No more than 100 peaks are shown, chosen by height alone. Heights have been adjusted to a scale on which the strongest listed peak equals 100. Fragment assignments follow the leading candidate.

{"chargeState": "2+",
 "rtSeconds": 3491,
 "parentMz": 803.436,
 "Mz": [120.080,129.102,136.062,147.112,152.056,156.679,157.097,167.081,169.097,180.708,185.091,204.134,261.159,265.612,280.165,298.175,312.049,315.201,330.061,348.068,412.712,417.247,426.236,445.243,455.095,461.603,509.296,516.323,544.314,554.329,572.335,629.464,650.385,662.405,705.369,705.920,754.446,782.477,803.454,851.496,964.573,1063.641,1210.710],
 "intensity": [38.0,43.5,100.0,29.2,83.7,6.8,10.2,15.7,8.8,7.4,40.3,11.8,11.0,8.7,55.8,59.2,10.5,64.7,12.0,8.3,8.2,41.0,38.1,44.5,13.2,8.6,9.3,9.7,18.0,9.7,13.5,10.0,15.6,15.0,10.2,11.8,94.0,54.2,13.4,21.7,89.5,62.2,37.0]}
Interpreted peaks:
  147.112 y1
  315.201 y3
  572.335 y5
  782.477 y7
  185.091 b2
  298.175 b3
  445.243 b4
  544.314 b5
  129.102 y1-H2O
  426.236 y4-H2O
  554.329 y5-H2O
  851.496 y8-H3PO4
  964.573 y9-H3PO4
  1063.641 y10-H3PO4
  1210.710 y11-H3PO4
  662.405 y12-H3PO4++
  705.920 y13-H3PO4++
  167.081 b2-H2O
  280.165 b3-H2O
  157.097 a2
  417.247 a4
  754.446 precursor-H3PO4++
  169.097 internal PA
  261.159 internal LF
  120.080 immonium F
Best candidate: PSLFVLS(+79.97)PIKEPAK
Confidence in the match: 0.99
Calculated mass: 1604.8579 Da | Share of listed intensity explained: 73% | Bond coverage: 8 of 13 | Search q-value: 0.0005 | Precursor neutral mass: 1604.857 Da | Order taken from the database: P1-S2, L6-S7, P8-I9, K10-E11, P12-A13

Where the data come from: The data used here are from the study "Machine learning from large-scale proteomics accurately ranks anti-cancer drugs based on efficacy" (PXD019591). Organism: Homo sapiens. Experimental condition: material: cancer cell line. Protease for the digest: trypsin. Measurements were performed with Q Exactive Plus as the instrument.